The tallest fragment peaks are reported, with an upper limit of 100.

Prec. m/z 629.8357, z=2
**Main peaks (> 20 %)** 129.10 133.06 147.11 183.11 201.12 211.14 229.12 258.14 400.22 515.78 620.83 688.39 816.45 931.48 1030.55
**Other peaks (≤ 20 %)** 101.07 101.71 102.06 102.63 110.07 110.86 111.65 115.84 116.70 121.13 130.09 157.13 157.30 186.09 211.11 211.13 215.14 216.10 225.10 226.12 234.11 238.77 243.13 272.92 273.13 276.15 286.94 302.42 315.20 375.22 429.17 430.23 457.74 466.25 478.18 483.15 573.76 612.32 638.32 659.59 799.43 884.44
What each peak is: {"y1": 147.11, "y2": 276.15, "y3": 375.22, "y6": 688.39, "y7": 816.45, "y8": 931.48, "y8++": 466.25, "y9": 1030.55, "y9++": 515.78, "b2": 229.12, "b8": 884.44, "y1-H2O": 129.10, "y1-NH3": 130.09, "y2-H2O": 258.14, "y7-NH3": 799.43, "y7-NH3++": 400.22, "b2-H2O": 211.11, "a1": 102.06, "a2": 201.12, "precursor-H2O++": 620.83, "int QG": 186.09, "int DQGQ": 429.17, "Imm-Q": 101.07}
First choice: EVVDQGQKVEK
ID confidence: 0.99
Monoisotopic mass: 1257.6565 Da; Precursor error: +0.3 ppm; Explained intensity: 62%; Bonds covered: 7 of 10; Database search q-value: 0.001; Protein match: Tubulin-specific chaperone A (LOC116307163, A0A6P8J110); Location: 32-42; Precursor neutral mass: 1257.657 Da; Residues the ladder does not order: E1-V2, G6-K8

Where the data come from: The origin of the sample is Actinia fragacea. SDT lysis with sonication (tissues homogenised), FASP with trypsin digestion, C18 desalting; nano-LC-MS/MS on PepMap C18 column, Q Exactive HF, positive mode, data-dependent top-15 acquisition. Sample details: material: nematocysts; extract: SDT buffer protein extract, trypsin digest. Digestion was done with trypsin. Note that the instrument was Q Exactive HF.